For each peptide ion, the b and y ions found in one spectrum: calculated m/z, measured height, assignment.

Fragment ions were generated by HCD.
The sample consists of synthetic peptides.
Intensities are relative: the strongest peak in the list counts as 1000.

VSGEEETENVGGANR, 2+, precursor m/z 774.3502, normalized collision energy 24
* 175.119 / 70 (y(1))
* 187.108 / 118 (b(2))
* 244.129 / 21 (b(3))
* 289.162 / 148 (y(2))
* 360.199 / 68 (y(3))
* 373.172 / 193 (b(4))
* 417.220 / 206 (y(4))
* 474.242 / 1000 (y(5))
* 502.214 / 114 (b(5))
* 573.310 / 234 (y(6))
* 588.268 / 46 (y(11) 2+)
* 631.257 / 164 (b(6))
* 652.789 / 25 (y(12) 2+)
* 681.300 / 222 (y(13) 2+)
* 687.353 / 386 (y(7))
* 724.816 / 267 (y(14) 2+)
* 732.305 / 66 (b(7))
* 816.396 / 356 (y(8))
* 861.347 / 117 (b(8))
* 917.444 / 562 (y(9))
* 975.390 / 141 (b(9))
* 1046.486 / 403 (y(10))
* 1074.459 / 298 (b(10))
* 1131.480 / 41 (b(11))
* 1175.529 / 323 (y(11))
* 1188.501 / 14 (b(12))
* 1259.539 / 34 (b(13))
* 1304.571 / 38 (y(12))
* 1361.593 / 128 (y(13))
* 1373.582 / 24 (b(14))
* 1448.625 / 26 (y(14))

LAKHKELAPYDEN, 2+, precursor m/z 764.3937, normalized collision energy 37
* 133.061 / 1000 (y(1))
* 185.128 / 176 (b(2))
* 262.103 / 132 (y(2))
* 313.223 / 104 (b(3))
* 354.214 / 49 (b(6) 2+)
* 446.274 / 313 (b(8) 2+)
* 450.282 / 265 (b(4))
* 494.801 / 332 (b(9) 2+)
* 540.194 / 100 (y(4))
* 576.332 / 159 (b(10) 2+)
* 578.377 / 238 (b(5))
* 633.846 / 198 (b(11) 2+)
* 637.246 / 971 (y(5))
* 698.367 / 74 (b(12) 2+)
* 707.420 / 725 (b(6))
* 708.284 / 186 (y(6))
* 820.504 / 348 (b(7))
* 891.541 / 969 (b(8))
* 988.594 / 70 (b(9))
* 1151.657 / 87 (b(10))
* 1266.684 / 96 (b(11))

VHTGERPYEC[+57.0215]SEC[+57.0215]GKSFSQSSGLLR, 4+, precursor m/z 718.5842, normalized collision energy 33
* 175.119 / 146 (y(1))
* 237.135 / 1000 (b(2))
* 338.182 / 100 (b(3))
* 458.309 / 64 (y(4))
* 545.341 / 122 (y(5))
* 605.333 / 69 (y(11) 2+)
* 615.272 / 62 (b(10) 2+)
* 632.373 / 327 (y(6))
* 713.859 / 71 (y(13) 2+)
* 760.431 / 142 (y(7))
* 803.325 / 38 (b(13) 2+)
* 831.835 / 53 (b(14) 2+)
* 845.385 / 319 (y(22) 3+)
* 847.463 / 377 (y(8))
* 879.067 / 996 (y(23) 3+)
* 901.912 / 72 (y(16) 2+)
* 1081.564 / 353 (y(10))
* 1096.491 / 51 (y(19) 2+)

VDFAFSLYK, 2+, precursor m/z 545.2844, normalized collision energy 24
* 147.113 / 147 (y(1))
* 215.103 / 661 (b(2))
* 310.176 / 103 (y(2))
* 362.171 / 177 (b(3))
* 433.208 / 92 (b(4))
* 438.237 / 208 (y(7) 2+)
* 510.292 / 132 (y(4))
* 657.361 / 582 (y(5))
* 728.398 / 535 (y(6))
* 875.466 / 1000 (y(7))
* 990.493 / 580 (y(8))

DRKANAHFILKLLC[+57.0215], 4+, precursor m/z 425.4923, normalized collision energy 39
* 179.048 / 812 (y(1))
* 236.137 / 16 (b(4) 2+)
* 265.140 / 30 (b(7) 3+)
* 272.135 / 53 (b(2))
* 292.133 / 175 (y(2))
* 328.677 / 13 (b(6) 2+)
* 397.207 / 1000 (b(7) 2+)
* 400.230 / 37 (b(3))
* 405.217 / 38 (y(3))
* 432.251 / 3 (b(11) 3+)
* 469.945 / 16 (b(12) 3+)
* 470.741 / 526 (b(8) 2+)
* 527.283 / 154 (b(9) 2+)
* 533.312 / 63 (y(4))
* 583.825 / 42 (b(10) 2+)
* 585.310 / 40 (b(5))
* 646.396 / 50 (y(5))
* 647.873 / 8 (b(11) 2+)
* 656.347 / 52 (b(6))
* 704.415 / 6 (b(12) 2+)
* 793.406 / 38 (b(7))
* 940.475 / 14 (b(8))
* 1053.559 / 10 (b(9))
* 1166.643 / 5 (b(10))